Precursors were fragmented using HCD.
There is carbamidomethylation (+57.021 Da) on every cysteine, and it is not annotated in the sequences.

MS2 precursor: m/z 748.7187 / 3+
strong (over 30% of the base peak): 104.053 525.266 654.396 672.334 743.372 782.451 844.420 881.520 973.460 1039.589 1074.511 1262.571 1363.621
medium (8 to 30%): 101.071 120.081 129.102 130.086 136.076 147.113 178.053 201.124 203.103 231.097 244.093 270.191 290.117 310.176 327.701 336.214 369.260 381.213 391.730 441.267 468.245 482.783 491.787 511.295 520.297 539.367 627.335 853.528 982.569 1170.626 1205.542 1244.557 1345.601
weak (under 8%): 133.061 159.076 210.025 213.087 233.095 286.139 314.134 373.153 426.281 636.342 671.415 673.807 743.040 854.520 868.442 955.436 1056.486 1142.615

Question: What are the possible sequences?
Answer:
#1 RIVGLDQVTGMTETAFGSAYK (almost certain, 99%)

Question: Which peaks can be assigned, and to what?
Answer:
- immonium Q, 101.071
- immonium M, 104.053
- immonium F, 120.081
- y1-H2O, 129.102
- y1-NH3, 130.086
- immonium Y, 136.076
- y1, 147.113
- int TG, 159.076
- int VT, 201.124
- int TE-CO, 203.103
- int TE-H2O, 213.087
- int TE, 231.097
- int MT, 233.095
- int DQ, 244.093
- b2, 270.191
- int GLD, 286.139
- int TGM, 290.117
- y2, 310.176
- b6 2+, 327.701
- b3, 369.260
- y3, 381.213
- b7 2+, 391.730
- b4, 426.281
- b8 2+, 441.267
- y4, 468.245
- b9-H2O 2+, 482.783
- b9 2+, 491.787
- b10-H2O 2+, 511.295
- b10 2+, 520.297
- y5, 525.266
- b5, 539.367
- b12-H2O 2+, 627.335
- b12 2+, 636.342
- b6, 654.396
- y6, 672.334
- parent-NH3 3+, 743.040
- y7, 743.372
- b7, 782.451
- y8, 844.420
- a8, 853.528
- b8, 881.520
- y9, 973.460
- b9, 982.569
- b10, 1039.589
- y10, 1074.511
- b11, 1170.626
- y11, 1205.542
- y12-H2O, 1244.557
- y12, 1262.571
- y13-H2O, 1345.601
- y13, 1363.621

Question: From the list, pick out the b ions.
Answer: b2, b3, b4, b5, b6, b7, b8, b9, b10, b11 and b12.